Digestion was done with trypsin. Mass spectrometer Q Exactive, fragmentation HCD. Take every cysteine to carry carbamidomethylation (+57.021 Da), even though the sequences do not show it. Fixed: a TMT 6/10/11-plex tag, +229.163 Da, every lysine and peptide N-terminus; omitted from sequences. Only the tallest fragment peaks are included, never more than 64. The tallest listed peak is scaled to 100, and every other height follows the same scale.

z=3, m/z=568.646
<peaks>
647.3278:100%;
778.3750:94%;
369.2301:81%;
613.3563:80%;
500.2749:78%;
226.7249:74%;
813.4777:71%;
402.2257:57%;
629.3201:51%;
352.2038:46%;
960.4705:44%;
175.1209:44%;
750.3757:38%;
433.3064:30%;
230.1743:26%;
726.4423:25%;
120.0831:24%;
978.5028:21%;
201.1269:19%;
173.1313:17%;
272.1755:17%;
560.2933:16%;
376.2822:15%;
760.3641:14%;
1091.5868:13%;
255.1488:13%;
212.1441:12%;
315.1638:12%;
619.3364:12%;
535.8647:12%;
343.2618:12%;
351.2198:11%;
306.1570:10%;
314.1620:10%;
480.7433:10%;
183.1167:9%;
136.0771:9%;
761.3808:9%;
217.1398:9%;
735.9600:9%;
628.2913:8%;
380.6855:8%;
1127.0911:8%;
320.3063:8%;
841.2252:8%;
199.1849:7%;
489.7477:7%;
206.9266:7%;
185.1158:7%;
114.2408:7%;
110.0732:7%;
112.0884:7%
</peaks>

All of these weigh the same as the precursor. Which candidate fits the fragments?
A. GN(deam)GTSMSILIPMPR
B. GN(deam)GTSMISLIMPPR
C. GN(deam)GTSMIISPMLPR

The answer is B. How many b and y ions does each candidate match? 11 for A, 14 for B and 9 for C.

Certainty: 98%
What each peak is: y1 +R (175.1209), y2 +P (272.1755), y3 +P (369.2301), y3^2 (185.1158), y4 +M (500.2749), y5 +I (613.3563), y6 +L (726.4423), y7 +S (813.4777), b2 +GN(deam) (402.2257), b4 +GT (560.2933), b5 +S (647.3278), b6 +M (778.3750), b8 +IS (978.5028), b9 +L (1091.5868), y2-NH3 (255.1488), y3-H2O (351.2198), y3-NH3 (352.2038), b5-H2O (629.3201), b6-H2O (760.3641), b8-H2O (960.4705), a5 (619.3364), a6 (750.3757), internal IS-CO (173.1313), internal IS-H2O (183.1167), internal IS (201.1269), R-NH3 immonium (112.0884), tag ion (230.1743)